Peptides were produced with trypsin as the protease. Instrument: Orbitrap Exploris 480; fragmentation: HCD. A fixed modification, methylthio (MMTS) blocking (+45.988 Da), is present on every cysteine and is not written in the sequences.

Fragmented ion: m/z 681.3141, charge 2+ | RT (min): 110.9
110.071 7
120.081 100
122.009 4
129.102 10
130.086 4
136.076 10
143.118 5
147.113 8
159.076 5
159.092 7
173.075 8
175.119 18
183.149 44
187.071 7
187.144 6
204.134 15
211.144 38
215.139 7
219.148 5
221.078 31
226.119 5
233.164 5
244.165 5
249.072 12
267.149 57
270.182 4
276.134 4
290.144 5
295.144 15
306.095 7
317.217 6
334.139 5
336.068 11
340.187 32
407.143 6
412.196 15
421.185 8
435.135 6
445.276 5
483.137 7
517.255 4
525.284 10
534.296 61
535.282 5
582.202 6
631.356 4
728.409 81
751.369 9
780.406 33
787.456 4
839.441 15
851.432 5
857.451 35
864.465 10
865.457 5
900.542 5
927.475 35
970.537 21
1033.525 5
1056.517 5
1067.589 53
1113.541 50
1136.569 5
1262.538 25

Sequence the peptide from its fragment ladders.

Given a precursor m/z of 681.3141 and a charge of 2+, the neutral mass equals 1360.614 Da.

From the C-terminus, the y series, with water plus one proton (19.018) as its origin:
y1 175.119: +156.101 = R
y2 290.144: +115.025 = D
y3 421.185: +131.041 = M
y 780.406: +359.221 = residues left unassigned
y 927.475: +147.069 = F
y 1056.517: +129.042 = E
y 1113.541: +57.024 = G
y 1262.538: +148.997 = C(+45.99)
Subtract the last y ion from the whole peptide (MH+): 99.08 = V

b fragments, read from the N-terminus, starting with one proton (1.007):
b2 249.072: +248.065 = perhaps C(+45.99) + V, or M(+15.99) + T (order unknown)
b3 306.095: +57.023 = G
b4 435.135: +129.040 = E
b5 582.202: +147.067 = F

So far the sequence reads VCGEF<359.221>MDR, with masses in place of the unread parts.

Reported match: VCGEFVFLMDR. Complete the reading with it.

Gap 359.221 -> VFL (359.221)
Peptide mass: 1360.598 Da (calculated).

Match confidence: very likely
Labelled peaks:
175.119 → y1
290.144 → y2
421.185 → y3
780.406 → y6
927.475 → y7
1056.517 → y8
1113.541 → y9
1262.538 → y10
249.072 → b2
306.095 → b3
435.135 → b4
582.202 → b5
221.078 → a2
407.143 → a4
334.139 → int(GEF)
336.068 → int(CGE)
483.137 → int(CGEF)
120.081 → imm. F
Apparently also in the isolation window: FFPLEPWQIGK (2+), giving y1 147.113, y2 204.134, b2 295.144, y3 317.217, y4 445.276, y5 631.356, y6 728.409, y7 857.451, y8 970.537, y9 1067.589